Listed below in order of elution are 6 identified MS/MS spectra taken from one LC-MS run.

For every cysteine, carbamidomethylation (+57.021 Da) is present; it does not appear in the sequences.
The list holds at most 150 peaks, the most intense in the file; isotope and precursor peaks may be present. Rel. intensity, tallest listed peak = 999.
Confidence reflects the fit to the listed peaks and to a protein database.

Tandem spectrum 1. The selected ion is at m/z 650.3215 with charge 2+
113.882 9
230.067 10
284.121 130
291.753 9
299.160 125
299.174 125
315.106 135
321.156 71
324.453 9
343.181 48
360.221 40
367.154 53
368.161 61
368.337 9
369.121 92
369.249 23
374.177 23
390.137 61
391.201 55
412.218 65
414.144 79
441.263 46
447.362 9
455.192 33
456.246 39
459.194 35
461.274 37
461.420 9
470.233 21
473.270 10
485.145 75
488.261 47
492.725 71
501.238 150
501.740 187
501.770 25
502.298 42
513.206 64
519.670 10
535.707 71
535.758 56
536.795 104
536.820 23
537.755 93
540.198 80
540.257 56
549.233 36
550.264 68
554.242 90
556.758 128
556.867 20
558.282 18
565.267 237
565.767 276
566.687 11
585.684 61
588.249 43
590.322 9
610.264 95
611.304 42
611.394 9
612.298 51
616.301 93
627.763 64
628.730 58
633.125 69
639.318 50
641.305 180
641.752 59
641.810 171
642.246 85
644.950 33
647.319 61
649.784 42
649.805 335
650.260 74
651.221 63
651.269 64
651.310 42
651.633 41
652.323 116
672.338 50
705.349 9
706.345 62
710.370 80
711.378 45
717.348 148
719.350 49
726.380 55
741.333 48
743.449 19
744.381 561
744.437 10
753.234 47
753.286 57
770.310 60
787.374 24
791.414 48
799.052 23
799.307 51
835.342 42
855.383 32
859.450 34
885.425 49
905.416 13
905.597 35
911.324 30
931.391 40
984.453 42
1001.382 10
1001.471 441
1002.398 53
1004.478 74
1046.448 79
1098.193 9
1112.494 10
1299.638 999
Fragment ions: y3 at 360.221, y4 at 461.274, y5 at 590.322, y7 at 744.381, y9 at 1001.471, y9^2 at 501.238, y10^2 at 565.267, b3 at 299.174, y7-H2O at 726.380, y9-NH3 at 984.453, y9-NH3^2 at 492.725, y10-NH3 at 1112.494, y10-NH3^2 at 556.758, p-H2O^2 at 641.305, p at 1299.638, internal PGE at 284.121, y9^2+i at 501.740, y10^2+i at 565.767, p-H2O^2+i at 641.810
Sequence: VAQPCPGETVNK
Estimated probability: 90%
Mods: only the fixed ones
Calculated monoisotopic mass: 1298.6289 Da
Matched intensity: 43%
Source protein: Polyphosphatidylinositol phosphatase INP53 (INP53, Q12271)
Order not fixed by the main ion series: V1-A2, P4-C5, P6-G7, V10-K12

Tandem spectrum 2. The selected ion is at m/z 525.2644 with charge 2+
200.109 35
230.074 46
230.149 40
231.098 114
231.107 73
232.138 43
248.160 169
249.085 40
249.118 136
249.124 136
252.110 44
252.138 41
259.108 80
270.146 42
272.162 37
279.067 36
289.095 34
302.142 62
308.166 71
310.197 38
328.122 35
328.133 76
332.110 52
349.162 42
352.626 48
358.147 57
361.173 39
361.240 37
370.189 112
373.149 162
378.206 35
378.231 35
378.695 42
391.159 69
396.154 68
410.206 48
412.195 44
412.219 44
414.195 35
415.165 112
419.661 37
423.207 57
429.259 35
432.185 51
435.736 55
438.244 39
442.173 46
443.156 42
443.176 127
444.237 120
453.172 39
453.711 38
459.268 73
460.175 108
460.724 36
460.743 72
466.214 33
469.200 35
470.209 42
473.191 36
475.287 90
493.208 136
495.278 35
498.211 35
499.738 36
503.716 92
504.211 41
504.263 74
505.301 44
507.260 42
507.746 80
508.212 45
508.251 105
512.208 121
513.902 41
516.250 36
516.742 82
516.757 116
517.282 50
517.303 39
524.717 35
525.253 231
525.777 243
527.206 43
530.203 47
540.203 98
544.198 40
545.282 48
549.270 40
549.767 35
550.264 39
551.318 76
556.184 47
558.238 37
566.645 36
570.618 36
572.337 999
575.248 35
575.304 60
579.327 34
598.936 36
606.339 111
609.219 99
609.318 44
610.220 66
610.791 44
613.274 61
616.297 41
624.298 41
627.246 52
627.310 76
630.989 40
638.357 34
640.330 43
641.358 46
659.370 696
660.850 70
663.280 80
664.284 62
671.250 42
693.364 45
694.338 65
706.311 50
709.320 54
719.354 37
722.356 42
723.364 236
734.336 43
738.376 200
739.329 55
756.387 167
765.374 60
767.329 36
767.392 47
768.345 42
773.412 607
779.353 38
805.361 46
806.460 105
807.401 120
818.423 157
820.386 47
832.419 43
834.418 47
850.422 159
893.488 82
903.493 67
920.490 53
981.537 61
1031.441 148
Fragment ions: y2 at 248.160, y3 at 361.240, y4 at 475.287, y5 at 572.337, y6 at 659.370, y7 at 773.412, y8^2 at 460.743, b3 at 391.159, b5 at 575.248, y2-H2O at 230.149, y6-H2O at 641.358, y7-NH3 at 756.387, y7-H2O^2 at 378.206, y7-NH3^2 at 378.695, b2-H2O at 259.108, b3-H2O at 373.149, a2 at 249.124, p-NH3^2 at 516.757, internal SPNL at 412.219
Sequence: EFNSPNLTK
Estimated probability: 99%
Mods: none
Calculated monoisotopic mass: 1048.5189 Da
Matched intensity: 30%
Source protein: Nuclear rim protein 1 (NUR1, Q12066)
Order not fixed by the main ion series: T8-K9

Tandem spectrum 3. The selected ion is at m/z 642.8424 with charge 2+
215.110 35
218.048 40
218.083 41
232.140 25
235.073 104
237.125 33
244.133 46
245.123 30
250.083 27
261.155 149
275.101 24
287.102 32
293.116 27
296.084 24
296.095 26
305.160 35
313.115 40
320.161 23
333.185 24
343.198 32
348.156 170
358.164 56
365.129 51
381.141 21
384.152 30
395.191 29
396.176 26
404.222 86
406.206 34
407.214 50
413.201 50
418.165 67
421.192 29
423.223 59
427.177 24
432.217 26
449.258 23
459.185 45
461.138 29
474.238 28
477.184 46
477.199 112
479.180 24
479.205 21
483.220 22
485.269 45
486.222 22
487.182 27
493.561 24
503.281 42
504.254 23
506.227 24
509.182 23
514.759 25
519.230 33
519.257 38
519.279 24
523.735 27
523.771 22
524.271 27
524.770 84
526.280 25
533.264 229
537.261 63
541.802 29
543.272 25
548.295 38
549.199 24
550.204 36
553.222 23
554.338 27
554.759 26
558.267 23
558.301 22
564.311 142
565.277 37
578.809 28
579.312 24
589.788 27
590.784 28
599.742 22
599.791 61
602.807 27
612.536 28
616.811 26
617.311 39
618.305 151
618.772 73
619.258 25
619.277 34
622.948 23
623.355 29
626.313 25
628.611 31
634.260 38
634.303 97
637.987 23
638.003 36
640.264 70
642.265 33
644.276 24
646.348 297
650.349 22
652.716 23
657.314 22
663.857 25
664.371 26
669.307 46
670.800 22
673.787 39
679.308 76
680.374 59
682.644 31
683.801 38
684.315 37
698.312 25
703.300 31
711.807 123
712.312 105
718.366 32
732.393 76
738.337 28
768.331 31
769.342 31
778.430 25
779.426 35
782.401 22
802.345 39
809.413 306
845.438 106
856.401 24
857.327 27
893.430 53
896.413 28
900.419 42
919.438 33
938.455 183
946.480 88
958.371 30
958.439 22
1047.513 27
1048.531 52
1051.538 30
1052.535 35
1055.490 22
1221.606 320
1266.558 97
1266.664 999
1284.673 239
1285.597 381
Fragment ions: y2 at 261.155, y4 at 503.281, y5 at 618.305, y7 at 845.438, y7^2 at 423.223, y8 at 946.480, y10^2 at 578.809, b7 at 782.401, y2-NH3 at 244.133, y4-H2O at 485.269, b5-NH3 at 537.261, b6-NH3 at 650.349, b8-H2O at 893.430, p at 1284.673, y10^2+i at 579.312
Sequence: QPLTNIDEINK
Estimated probability: 90%
Mods: none
Calculated monoisotopic mass: 1283.6721 Da
Matched intensity: 13%
Source protein: DNA mismatch repair protein MSH2 (MSH2, P25847)
Order not fixed by the main ion series: P2-L3, N5-I6, E8-I9, N10-K11

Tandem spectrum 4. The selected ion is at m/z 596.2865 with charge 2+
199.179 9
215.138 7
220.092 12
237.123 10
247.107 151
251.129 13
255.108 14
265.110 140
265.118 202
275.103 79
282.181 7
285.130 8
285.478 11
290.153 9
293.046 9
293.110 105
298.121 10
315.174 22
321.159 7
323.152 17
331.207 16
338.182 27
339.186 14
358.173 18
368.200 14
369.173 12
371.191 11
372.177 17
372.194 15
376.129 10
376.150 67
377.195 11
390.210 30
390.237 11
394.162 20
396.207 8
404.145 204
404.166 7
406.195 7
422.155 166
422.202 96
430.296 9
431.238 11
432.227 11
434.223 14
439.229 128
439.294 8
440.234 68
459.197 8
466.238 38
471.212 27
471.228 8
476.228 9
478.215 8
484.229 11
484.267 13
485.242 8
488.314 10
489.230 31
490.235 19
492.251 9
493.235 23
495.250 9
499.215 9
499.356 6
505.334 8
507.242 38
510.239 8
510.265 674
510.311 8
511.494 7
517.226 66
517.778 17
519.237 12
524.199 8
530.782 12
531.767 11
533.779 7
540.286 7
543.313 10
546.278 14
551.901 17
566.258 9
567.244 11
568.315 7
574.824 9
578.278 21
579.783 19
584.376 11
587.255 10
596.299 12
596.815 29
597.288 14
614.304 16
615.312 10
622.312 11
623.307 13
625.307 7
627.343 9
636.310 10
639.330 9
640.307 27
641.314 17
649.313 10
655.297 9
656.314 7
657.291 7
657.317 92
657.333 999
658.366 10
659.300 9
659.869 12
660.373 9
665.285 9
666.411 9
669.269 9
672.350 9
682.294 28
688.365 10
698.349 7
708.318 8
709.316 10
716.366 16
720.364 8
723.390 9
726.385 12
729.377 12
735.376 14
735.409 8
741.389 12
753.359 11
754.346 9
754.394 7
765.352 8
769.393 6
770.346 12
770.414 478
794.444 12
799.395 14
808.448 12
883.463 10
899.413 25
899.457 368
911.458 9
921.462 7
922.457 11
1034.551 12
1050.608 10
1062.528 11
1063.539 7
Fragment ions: y2 at 338.182, y3 at 439.229, y4 at 510.265, y5 at 657.333, y6 at 770.414, y7 at 899.457, y8 at 1062.528, y8^2 at 531.767, b2 at 293.110, b3 at 422.155, y2-NH3 at 321.159, y3-NH3 at 422.202, y4-H2O at 492.251, y4-NH3 at 493.235, y5-H2O at 639.330, y5-NH3 at 640.307, y6-NH3^2 at 377.195, b2-H2O at 275.103, b3-H2O at 404.145, b4-H2O at 517.226, a2 at 265.118, a3 at 394.162, internal YEL at 406.195, y2+i at 339.186, y3+i at 440.234, y5-NH3+i at 641.314, y8+i at 1063.539
Sequence: EYELFATYR
Estimated probability: 99%
Mods: none
Calculated monoisotopic mass: 1190.5608 Da
Matched intensity: 67%
Source protein: CRAL-TRIO domain-containing protein YKL091C (YKL091C, P33324)
Order not fixed by the main ion series: Y8-R9

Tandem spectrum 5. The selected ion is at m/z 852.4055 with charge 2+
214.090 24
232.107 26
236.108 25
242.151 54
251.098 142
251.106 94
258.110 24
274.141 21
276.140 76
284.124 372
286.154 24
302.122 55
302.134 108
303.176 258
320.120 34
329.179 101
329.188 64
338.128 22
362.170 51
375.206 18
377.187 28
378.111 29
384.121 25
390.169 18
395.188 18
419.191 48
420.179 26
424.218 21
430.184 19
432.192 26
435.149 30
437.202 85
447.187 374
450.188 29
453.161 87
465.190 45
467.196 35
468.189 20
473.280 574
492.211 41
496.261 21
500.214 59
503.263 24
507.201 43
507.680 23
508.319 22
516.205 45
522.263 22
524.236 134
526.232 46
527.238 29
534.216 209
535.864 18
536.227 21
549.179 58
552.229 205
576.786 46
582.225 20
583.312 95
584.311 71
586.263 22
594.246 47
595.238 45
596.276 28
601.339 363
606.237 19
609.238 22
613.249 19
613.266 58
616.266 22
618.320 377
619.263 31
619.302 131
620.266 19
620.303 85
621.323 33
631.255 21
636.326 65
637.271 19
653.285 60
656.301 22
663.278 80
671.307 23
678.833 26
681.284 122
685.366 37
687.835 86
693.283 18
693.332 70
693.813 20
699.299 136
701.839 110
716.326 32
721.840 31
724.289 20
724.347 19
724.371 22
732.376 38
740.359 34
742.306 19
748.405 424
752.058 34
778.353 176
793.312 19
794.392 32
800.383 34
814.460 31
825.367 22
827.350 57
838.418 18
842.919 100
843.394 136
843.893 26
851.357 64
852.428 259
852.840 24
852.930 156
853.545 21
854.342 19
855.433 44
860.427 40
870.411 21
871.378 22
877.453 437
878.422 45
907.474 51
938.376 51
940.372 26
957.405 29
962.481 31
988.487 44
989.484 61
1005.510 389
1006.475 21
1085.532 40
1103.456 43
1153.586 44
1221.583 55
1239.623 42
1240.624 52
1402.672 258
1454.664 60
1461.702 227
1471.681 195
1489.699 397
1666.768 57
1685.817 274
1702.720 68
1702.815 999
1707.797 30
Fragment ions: y2 at 303.176, y4 at 473.280, y5 at 601.339, y6 at 748.405, y7 at 877.453, y8 at 1005.510, y8^2 at 503.263, y9^2 at 576.786, y10 at 1239.623, y11 at 1402.672, y11^2 at 701.839, y12 at 1489.699, b3 at 302.134, b4 at 465.190, b5 at 552.229, b6 at 699.299, b7 at 827.350, b9 at 1103.456, y2-NH3 at 286.154, y7-NH3 at 860.427, y8-NH3 at 988.487, y10-H2O at 1221.583, y11-NH3^2 at 693.332, y12-H2O at 1471.681, b3-H2O at 284.124, b4-H2O at 447.187, b5-H2O at 534.216, b6-H2O at 681.284, b8-H2O at 938.376, a3 at 274.141, a4 at 437.202, a5 at 524.236, p-H2O^2 at 843.394, internal IQ at 242.151, internal QE at 258.110, p-H2O^2+i at 843.893, y10+i at 1240.624
Sequence: DVSYSFQEFQGIQR
Estimated probability: 99%
Mods: none
Calculated monoisotopic mass: 1702.7951 Da
Matched intensity: 47%
Source protein: Syntaxin PEP12 (PEP12, P32854)
Order not fixed by the main ion series: D1-V2, G11-I12, Q13-R14

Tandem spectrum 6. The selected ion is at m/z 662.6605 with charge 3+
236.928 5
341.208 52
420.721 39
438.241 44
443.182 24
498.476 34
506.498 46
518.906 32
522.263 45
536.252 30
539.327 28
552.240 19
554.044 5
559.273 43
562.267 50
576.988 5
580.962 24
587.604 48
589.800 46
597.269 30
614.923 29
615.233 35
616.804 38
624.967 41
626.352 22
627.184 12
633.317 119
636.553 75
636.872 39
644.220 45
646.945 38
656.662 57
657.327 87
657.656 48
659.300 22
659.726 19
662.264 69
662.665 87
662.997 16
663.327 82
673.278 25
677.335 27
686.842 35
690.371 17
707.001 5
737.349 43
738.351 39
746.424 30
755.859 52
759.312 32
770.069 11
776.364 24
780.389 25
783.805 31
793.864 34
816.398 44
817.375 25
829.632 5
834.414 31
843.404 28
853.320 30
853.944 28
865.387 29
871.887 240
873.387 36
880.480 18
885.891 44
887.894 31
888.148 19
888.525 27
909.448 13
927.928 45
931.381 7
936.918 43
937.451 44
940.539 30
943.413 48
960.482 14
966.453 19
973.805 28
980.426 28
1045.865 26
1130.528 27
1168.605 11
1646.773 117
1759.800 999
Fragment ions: y5 at 633.317, y6 at 780.389, y7 at 966.453, y11^2 at 737.349, y14 at 1759.800, y15^3 at 624.967, b6 at 626.352, b11^2 at 677.335, y14-NH3^2 at 871.887, y15-H2O^2 at 927.928, p-H2O^3 at 656.662, p^3 at 662.665, p^3+i at 662.997
Sequence: LINGDLEHQWFEESLR
Estimated probability: 90%
Mods: none
Calculated monoisotopic mass: 1984.9643 Da
Matched intensity: 42%
Source protein: Transcriptional regulatory protein SIN3 (SIN3, P22579)
Order not fixed by the main ion series: N3-D5, E7-Q9, E12-R16

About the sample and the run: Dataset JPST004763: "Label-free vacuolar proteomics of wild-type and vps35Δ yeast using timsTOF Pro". The sample was prepared from Saccharomyces cerevisiae. Vacuoles were isolated from wild-type and vps35 deletion Saccharomyces cerevisiae grown to stationary phase and analysed by label-free proteomics. The aim was to identify retromer cargoes that accumulate in vacuoles when the retromer subunit Vps35 is missing. Proteins were proteolysed with trypsin. Spectra from timsTOF Pro.